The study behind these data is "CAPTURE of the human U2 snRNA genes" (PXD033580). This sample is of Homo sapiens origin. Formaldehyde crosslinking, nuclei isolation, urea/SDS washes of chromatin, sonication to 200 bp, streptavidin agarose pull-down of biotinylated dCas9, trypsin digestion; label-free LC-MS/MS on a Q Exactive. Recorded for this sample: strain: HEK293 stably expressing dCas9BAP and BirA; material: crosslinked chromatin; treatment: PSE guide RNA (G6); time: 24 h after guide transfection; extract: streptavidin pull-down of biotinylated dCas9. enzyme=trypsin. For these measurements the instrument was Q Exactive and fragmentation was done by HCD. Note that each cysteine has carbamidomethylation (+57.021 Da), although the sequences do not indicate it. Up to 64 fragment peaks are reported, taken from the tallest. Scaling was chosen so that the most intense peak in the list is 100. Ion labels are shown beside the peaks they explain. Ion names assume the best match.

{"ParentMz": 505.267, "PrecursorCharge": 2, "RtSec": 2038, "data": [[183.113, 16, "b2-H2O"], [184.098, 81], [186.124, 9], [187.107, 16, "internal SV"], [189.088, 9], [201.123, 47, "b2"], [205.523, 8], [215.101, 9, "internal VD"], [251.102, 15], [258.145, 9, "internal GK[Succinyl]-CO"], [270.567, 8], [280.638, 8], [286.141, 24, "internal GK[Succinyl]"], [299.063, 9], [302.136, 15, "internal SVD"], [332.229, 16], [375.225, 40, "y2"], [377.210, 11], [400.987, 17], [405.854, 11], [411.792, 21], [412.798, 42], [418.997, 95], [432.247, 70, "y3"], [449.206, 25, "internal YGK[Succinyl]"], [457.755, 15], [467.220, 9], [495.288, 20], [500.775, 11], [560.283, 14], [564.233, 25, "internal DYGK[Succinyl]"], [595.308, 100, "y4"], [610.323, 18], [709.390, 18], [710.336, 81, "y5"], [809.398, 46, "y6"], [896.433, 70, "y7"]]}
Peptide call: LSVDYGK[Succinyl]K
Certainty: 75%
Other contenders: LSVDYGKK[Succinyl] [15%]
Too few site-determining ions to place the modification firmly.